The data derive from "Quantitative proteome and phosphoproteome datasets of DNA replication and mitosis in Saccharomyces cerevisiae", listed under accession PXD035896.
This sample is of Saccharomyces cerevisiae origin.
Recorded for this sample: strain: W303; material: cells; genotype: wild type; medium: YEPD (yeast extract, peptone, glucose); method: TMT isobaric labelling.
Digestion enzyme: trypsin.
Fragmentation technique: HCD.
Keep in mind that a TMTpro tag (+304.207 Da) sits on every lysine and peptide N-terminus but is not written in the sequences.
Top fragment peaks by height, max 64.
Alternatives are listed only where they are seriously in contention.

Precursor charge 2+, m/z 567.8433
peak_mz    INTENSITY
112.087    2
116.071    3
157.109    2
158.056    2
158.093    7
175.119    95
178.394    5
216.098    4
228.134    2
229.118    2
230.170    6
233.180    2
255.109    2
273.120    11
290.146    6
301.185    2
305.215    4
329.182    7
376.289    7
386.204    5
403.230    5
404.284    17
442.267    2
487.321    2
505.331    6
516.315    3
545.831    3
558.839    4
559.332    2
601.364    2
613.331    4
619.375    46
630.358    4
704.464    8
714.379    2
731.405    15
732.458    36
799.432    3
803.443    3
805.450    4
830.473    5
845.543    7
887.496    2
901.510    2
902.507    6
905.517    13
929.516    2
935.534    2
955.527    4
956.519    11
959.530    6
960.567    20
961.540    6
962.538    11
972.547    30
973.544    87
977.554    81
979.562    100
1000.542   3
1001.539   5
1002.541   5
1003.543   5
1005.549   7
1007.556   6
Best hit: VTNIIDR
How sure: tentative
Other candidates: VTNILDR - tentative
The sequence fits with Ile and with Leu.
Observed mass: 1133.672 Da
Explained peaks for the leading candidate: y1 175.12 | y2 290.15 | y3 403.23 | y4 516.32 | y5 630.36 | y6 731.41 | b1 404.28 | b2 505.33 | b3 619.38 | b4 732.46 | b5 845.54 | b6 960.57 | y1-H2O 157.11 | y1-NH3 158.09 | y2-NH3 273.12 | y3-NH3 386.20 | y5-NH3 613.33 | y6-NH3 714.38 | b2-H2O 487.32 | b3-H2O 601.36 | a1 376.29 | a4 704.46 | precursor-H2O++ 558.84 | precursor-NH3++ 559.33 | internal TNI 329.18 | internal TNII 442.27 | immonium R-NH3 112.09 | tag ion 305.22